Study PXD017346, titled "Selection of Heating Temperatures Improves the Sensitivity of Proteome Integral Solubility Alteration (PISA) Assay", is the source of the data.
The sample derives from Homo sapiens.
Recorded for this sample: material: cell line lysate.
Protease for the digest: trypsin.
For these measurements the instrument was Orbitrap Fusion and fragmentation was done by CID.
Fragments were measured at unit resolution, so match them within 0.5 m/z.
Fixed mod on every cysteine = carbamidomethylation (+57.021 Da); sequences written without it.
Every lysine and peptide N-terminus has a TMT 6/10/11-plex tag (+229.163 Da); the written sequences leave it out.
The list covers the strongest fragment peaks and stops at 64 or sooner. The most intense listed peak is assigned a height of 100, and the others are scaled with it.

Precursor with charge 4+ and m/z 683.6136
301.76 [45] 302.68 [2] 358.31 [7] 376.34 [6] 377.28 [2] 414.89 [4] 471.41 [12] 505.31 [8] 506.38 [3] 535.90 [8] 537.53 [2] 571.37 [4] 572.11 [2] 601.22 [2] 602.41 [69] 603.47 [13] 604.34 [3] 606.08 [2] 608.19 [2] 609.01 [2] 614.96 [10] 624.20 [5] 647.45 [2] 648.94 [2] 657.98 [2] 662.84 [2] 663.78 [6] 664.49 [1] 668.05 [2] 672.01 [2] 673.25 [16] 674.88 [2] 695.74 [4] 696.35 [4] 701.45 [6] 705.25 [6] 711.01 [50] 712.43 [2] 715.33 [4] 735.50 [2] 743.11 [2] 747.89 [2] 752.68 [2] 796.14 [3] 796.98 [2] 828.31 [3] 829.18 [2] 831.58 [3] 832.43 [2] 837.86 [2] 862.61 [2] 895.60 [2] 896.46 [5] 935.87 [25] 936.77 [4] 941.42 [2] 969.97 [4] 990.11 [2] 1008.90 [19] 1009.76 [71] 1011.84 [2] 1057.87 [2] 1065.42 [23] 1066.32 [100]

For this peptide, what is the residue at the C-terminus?
Lysine (K)

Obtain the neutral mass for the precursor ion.
The m/z less the proton mass (1.00728), all multiplied by 4, is 2730.425 Da.

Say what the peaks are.
m/z 376.34: y1 +K
m/z 602.41: y3 +PE
m/z 301.76: y3++
m/z 796.14: y11++
m/z 831.58: y12++ +A
m/z 673.25: y15+++ +LIE
m/z 828.31: b5
m/z 471.41: b6++ +I
m/z 535.90: b7++ +E
m/z 614.96: b9++ +AS
m/z 935.87: b14++
m/z 1065.42: b16++ +FL
m/z 1008.90: b15++ or y15++
m/z 377.28: y1 13C
m/z 603.47: y3 13C

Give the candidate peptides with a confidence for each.
1. MPQELIEASNWHGFFLPEK	99%